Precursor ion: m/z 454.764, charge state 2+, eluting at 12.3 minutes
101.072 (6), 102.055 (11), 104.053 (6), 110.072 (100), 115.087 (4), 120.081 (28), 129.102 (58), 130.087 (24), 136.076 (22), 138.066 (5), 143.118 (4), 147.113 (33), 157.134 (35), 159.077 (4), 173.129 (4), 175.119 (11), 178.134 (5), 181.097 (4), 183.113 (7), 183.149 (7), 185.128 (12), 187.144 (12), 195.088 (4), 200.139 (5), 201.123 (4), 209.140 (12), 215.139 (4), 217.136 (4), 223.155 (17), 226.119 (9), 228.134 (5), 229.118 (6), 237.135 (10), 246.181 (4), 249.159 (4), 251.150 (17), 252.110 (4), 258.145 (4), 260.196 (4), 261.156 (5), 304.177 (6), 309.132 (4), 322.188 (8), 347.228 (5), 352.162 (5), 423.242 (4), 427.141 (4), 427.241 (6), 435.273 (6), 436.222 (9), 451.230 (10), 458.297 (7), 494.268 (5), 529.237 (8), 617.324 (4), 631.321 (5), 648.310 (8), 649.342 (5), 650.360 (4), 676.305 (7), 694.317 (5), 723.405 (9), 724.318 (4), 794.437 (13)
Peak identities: 147.113 [y1 +K] | 260.196 [y2 +L] | 458.297 [y4 +PT] | 237.135 [b2 +HV] | 352.162 [b3 +D] | 451.230 [b4 +V] | 226.119 [b4^2] | 129.102 [y1-H2O] | 130.087 [y1-NH3] | 631.321 [b6-H2O] | 209.140 [a2] | 110.072 [imm. H]
Interpretation: HVDVPTLK 0.95
Modified residues: none | Intensity explained: 41% | Cleavages seen: 5 of 7 | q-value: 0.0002 | Cleavage: one end was not made by the enzyme | Order not shown by the fragments: H1-V2, P5-T6

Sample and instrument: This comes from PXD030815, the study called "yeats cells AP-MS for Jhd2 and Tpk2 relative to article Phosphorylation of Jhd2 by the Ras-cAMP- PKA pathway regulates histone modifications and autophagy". The sample derives from Saccharomyces cerevisiae. The sample: material: affinity-purified protein complexes from cell lysate; medium: YPD rich medium; time: grown to OD600 1.0; extract: anti-FLAG or IgG bead affinity purification, on-bead trypsin digest. Protein cleavage by trypsin. The peptide ions were fragmented by HCD; the mass spectrometer was Q Exactive HF.